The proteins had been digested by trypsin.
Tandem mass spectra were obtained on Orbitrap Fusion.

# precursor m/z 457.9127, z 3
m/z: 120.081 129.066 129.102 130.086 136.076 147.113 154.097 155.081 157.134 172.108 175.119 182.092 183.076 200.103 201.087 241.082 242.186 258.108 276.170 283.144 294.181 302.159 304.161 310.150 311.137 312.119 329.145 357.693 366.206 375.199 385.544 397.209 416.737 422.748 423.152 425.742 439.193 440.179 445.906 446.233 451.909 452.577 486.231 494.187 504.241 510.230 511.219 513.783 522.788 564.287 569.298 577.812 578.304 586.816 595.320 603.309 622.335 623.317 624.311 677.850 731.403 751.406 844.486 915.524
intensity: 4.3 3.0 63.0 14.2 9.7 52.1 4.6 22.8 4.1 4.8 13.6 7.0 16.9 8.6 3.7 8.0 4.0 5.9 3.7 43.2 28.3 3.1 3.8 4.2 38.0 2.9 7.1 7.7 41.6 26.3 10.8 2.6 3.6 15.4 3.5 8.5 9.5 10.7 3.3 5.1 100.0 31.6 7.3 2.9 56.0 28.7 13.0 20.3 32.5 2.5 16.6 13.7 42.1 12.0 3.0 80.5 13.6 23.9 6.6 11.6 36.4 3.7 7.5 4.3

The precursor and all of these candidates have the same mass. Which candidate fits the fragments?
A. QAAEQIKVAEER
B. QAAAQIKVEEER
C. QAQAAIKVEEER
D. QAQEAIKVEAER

Choice D (QAQEAIKVEAER). Matched b and y ions by option: 12 for A, 5 for B, 6 for C and 15 for D.

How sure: 99%
Peak annotations: 172.108: a2 | 175.119: y1 | 182.092: b2-H2O | 183.076: b2-NH3 | 200.103: b2 | 201.087: internal-EA | 242.186: internal-IK | 258.108: internal-QE | 302.159: y5++ | 304.161: y2 | 310.150: b3-H2O | 311.137: b3-NH3 | 329.145: internal-AQE | 357.693: y6-NH3++ | 366.206: y6++ | 375.199: y3 | 422.748: y7++ | 425.742: b8-H2O++ | 439.193: b4-H2O | 440.179: b4-NH3 | 451.909: precursor-H2O+++ | 486.231: y4-H2O | 504.241: y4 | 510.230: b5-H2O | 511.219: b5-NH3 | 513.783: y9-H2O++ | 522.788: y9++ | 577.812: y10-H2O++ | 578.304: y10-NH3++ | 586.816: y10++ | 603.309: y5 | 622.335: y11++ | 623.317: b6-H2O | 731.403: y6 | 751.406: b7-H2O | 844.486: y7 | 915.524: y8